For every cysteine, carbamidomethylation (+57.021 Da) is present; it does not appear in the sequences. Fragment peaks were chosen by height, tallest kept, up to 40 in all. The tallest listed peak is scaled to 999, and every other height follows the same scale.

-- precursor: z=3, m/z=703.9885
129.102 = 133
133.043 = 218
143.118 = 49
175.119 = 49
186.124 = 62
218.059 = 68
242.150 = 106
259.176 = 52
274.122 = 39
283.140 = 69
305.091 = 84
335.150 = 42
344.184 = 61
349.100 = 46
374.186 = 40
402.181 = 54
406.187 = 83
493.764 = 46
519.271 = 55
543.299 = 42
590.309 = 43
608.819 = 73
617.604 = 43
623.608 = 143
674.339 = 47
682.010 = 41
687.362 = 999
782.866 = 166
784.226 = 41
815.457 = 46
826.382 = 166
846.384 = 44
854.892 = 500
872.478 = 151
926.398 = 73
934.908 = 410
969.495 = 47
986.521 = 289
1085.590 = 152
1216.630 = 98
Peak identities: 175.119 (y1), 335.150 (y2), 406.187 (y3), 519.271 (y4), 590.309 (y5), 687.362 (y6), 344.184 (y6++), 815.457 (y7), 872.478 (y8), 986.521 (y9), 493.764 (y9++), 1085.590 (y10), 543.299 (y10++), 1216.630 (y11), 608.819 (y11++), 674.339 (y12++), 782.866 (y14++), 826.382 (y15++), 854.892 (y16++), 934.908 (y17++), 623.608 (y17+++), 242.150 (b3), 402.181 (b4), 969.495 (y9-NH3), 846.384 (y16-NH3++), 926.398 (y17-NH3++), 374.186 (a4), 186.124 (GK internal), 218.059 (CG internal), 274.122 (IC internal), 305.091 (CGS internal), 349.100 (CGM internal), 133.043 (imm. C(cam))
Putative peptide: AGICGSCGMMVNGKPALACR
How sure: 99%
PTMs: only the fixed ones
Chemical formula: C83H144N28O26S5
Calculated mass: 2108.9410 Da
Precursor mass error: +1.3 ppm
Bond coverage: 16 of 19
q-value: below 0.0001
From protein: Fumarate reductase iron-sulfur subunit (frdB, A0AA86ALI7)
Species: Sulfurospirillum multivorans
Neutral mass: 2108.944 Da
Stretches of unproven order: A1-I3, C7-G8

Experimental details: Organisms in this study: Sulfurospirillum multivorans and Sulfurospirillum cavolei NBRC 109482. The proteins had been digested by trypsin. Which instrument and fragmentation? Orbitrap Fusion and HCD.